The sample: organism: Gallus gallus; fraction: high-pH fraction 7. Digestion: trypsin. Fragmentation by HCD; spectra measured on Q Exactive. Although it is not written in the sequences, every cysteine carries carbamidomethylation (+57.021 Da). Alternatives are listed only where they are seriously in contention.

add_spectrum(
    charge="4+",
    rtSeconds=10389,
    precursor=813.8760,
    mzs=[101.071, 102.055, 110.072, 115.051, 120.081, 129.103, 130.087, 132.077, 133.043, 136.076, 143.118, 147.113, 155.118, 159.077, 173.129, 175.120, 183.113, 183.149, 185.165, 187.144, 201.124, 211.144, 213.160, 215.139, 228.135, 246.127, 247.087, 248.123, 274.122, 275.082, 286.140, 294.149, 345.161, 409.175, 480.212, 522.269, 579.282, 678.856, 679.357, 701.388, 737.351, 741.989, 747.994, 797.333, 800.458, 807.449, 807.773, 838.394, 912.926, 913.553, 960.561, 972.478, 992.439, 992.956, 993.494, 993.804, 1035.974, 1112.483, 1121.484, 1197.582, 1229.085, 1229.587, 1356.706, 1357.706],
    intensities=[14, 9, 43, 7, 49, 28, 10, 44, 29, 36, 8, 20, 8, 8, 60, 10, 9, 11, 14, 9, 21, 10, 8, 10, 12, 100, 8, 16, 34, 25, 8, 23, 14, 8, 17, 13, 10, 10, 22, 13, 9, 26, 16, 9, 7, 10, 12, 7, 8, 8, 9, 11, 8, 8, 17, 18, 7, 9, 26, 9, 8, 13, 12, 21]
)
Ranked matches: {"NCGDLVHPLVYCPELHFSEFTSAVADM(+15.99)K": "90%"}
Elemental formula: C143H214N36O45S3
Monoisotopic mass: 3251.4726 Da
Precursor mass error: +0.7 ppm
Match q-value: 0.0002
Organism: Gallus gallus
Neutral mass: 3251.475 Da
Order taken from the database: N1-C2, G3-H7, P8-C12, P13-F20, S22-A23
Ions assigned:
* 147.113 = y1
* 294.149 = y2
* 409.175 = y3
* 480.212 = y4
* 579.282 = y5
* 737.351 = y7
* 838.394 = y8
* 912.926 = y16^2+
* 1229.085 = y21^2+
* 275.082 = b2
* 129.103 = y1-H2O
* 130.087 = y1-NH3
* 247.087 = a2
* 286.140 = int(GDL)
* 102.055 = immonium E
* 110.072 = immonium H
* 120.081 = immonium F
* 133.043 = immonium C(cam)
* 136.076 = immonium Y
* 1229.587 = y21^2+ isotope